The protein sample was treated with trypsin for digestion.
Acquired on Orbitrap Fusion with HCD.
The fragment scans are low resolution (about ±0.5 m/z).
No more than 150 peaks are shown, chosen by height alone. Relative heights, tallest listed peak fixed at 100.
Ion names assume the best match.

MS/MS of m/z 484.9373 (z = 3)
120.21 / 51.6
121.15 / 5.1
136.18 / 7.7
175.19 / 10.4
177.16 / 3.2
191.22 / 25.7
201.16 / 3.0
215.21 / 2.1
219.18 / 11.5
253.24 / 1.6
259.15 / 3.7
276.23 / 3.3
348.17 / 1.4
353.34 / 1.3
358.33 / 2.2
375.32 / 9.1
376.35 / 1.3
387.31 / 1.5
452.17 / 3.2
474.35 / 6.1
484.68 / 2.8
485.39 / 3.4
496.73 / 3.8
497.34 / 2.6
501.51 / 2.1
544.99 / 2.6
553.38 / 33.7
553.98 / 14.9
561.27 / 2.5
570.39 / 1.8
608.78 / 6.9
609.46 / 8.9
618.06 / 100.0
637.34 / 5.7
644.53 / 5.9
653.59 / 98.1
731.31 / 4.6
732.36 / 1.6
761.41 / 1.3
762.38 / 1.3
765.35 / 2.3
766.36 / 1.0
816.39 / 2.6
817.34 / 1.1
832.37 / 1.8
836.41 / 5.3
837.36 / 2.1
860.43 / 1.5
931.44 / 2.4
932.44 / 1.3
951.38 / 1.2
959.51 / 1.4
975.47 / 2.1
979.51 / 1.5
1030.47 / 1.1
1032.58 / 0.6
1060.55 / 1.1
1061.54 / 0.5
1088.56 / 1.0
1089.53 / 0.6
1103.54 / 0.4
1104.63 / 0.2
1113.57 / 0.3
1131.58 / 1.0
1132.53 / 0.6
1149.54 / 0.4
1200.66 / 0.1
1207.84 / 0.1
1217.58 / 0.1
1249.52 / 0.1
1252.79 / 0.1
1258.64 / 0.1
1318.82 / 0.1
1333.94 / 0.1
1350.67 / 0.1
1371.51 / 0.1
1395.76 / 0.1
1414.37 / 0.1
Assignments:
- y_1 +R, 175.19
- y_2 +T, 276.23
- y_3 +V, 375.32
- y_4 +V, 474.35
- y_5 +Y, 637.34
- y_6 +Q, 765.35
- y_7 +A, 836.41
- y_8^2+ +R, 496.73
- y_9^2+ +L, 553.38
- y_10^2+ +E, 618.06
- y_11^2+ +A, 653.59
- b_2 +FA, 219.18
- b_7, 816.39
- b_8 +Y, 979.51
- y_2-NH3, 259.15
- y_3-NH3, 358.33
- y_11-H2O^2+, 644.53
- b_2-H2O, 201.16
- a_2, 191.22
- Imm-F, 120.21
- Imm-Y, 136.18
- y_3 iso1, 376.35
- y_6 iso1, 766.36
- b_7 iso1, 817.34
- y_7 iso1, 837.36
Rank 1: FAELRAQYVVTR
Conf.: 99%
PTMs: none
Calculated mass: 1451.7885 Da
Precursor error: +1.1 ppm
Bonds covered: 11 of 11
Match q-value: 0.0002
Stretches of unproven order: none